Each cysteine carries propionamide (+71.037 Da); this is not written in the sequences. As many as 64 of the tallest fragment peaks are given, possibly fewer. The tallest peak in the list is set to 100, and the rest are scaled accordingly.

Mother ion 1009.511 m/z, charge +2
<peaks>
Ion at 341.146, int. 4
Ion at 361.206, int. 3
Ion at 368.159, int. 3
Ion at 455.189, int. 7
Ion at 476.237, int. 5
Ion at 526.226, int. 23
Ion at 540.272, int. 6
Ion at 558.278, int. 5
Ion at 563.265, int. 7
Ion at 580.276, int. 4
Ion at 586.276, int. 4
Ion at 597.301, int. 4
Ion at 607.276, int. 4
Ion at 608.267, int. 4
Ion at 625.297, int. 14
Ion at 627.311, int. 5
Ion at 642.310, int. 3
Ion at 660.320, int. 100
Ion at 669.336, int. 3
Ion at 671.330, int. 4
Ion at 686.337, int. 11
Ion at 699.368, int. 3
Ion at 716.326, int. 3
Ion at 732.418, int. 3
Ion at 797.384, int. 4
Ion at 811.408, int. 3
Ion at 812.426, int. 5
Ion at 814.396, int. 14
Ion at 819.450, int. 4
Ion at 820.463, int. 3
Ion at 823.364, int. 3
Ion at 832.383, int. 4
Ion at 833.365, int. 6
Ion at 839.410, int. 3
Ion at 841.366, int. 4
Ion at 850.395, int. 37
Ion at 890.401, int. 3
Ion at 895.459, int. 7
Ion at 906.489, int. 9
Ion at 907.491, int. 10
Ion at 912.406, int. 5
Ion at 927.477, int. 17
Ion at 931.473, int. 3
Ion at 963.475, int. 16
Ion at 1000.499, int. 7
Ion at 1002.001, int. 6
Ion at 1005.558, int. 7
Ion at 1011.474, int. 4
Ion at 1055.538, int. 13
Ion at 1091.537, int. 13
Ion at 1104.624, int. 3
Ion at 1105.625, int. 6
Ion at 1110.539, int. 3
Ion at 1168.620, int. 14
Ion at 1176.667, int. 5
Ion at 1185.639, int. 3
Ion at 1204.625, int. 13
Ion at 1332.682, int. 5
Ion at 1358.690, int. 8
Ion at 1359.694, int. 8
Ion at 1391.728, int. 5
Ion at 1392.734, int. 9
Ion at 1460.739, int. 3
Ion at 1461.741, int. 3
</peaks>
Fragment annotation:
ion	m/z
y3 +VDK	361.206
y4 +D	476.237
y5 +S	563.265
y6 +P	660.320
y7 +W(kyn)	850.395
y8 +L	963.475
y9 +Q	1091.537
y10 +L	1204.625
y11 +Q	1332.682
y12 +Q	1460.739
y15++ +LSE	895.459
b5	558.278
b6 +Q	686.337
b7 +Q	814.396
b8 +L	927.477
b9 +Q	1055.538
b10 +L	1168.620
b11 +W(kyn)	1358.690
y6-H2O	642.310
y7-H2O	832.383
y7-NH3	833.365
b5-H2O	540.272
prec-H2O++	1000.499
b11 M+1	1359.694
y12 M+1	1461.741
Assignment: VELSEQQLQLW(kyn)PSDVDK - highly likely
PTMs: oxidation to kynurenine on W11 | Formula: C88H140N22O32 | Calculated mass: 2017.0004 Da | Explained intensity: 62% | Bonds covered: 11 of 16 | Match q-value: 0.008 | Source protein: 2',3'-cyclic-nucleotide 3'-phosphodiesterase (CNP, P09543) | Protein's organism: Homo sapiens | Stretches of unproven order: V1-E2, L3-E5, V15-K17

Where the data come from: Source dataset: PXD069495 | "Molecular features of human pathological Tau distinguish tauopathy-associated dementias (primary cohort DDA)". This sample is of Homo sapiens origin. The sample: material: cerebral cortex; clinical group: Alzheimer disease; extract: sarkosyl-insoluble fraction. The peptides result from digestion with trypsin. Instrument: timsTOF Pro.